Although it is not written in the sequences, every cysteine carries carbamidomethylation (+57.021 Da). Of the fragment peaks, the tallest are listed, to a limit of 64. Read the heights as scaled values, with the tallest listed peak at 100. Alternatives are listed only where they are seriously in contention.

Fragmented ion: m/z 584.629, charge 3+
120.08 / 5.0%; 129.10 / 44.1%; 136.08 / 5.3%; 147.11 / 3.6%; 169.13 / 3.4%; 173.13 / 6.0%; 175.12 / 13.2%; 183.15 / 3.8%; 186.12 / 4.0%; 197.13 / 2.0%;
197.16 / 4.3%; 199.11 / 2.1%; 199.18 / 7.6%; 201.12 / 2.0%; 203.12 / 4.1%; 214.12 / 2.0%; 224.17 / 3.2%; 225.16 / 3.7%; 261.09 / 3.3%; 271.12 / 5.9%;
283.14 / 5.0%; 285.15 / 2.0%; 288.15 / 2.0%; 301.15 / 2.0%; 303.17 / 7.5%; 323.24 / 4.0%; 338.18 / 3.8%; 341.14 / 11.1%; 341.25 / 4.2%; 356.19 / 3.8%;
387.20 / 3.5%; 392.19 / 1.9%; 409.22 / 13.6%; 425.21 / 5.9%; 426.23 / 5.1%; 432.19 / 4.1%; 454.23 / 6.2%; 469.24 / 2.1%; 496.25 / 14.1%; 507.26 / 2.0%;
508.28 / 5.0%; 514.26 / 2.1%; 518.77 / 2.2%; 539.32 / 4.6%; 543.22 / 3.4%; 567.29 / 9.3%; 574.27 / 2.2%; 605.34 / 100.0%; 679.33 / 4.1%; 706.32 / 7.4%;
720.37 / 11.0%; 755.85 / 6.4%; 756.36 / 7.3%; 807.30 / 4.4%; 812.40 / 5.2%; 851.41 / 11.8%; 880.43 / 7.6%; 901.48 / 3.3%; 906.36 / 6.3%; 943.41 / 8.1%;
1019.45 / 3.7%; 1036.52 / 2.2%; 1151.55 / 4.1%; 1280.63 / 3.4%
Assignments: imm Y (136.08); internal PV-28 (169.13); y1 (175.12); internal GK (186.12); internal PV (197.13); b2-18 (224.17); b2-17 (225.16); internal ME (261.09); internal DGK (301.15); y5^2+ (303.17); b3-18 (323.24); y2 (338.18); b3 (341.25); y3-17 (392.19); y3 (409.22); internal DGKM (432.19); y4 (508.28); y9^2+ (518.77); b10^2+ (574.27); y5 (605.34); y12^2+ (706.32); y6 (720.37); y13^2+ (755.85); b7-17 (756.36); y14^2+ (812.40); y7 (851.41); b8 (901.48); y9 (1036.52); y10 (1151.55)
First choice: KLVMEDGKMDPVAYR [almost certain]
Theoretical neutral mass: 1750.8746 Da
Matched intensity: 54%
Protein: Glutamine--tRNA ligase (QARS1, P47897)
Position in protein: 405-419
Measured neutral mass: 1750.865 Da
Order not shown by the fragments: M4-E5, G7-K8

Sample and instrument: organism=Homo sapiens. Ion dissociation was performed by HCD.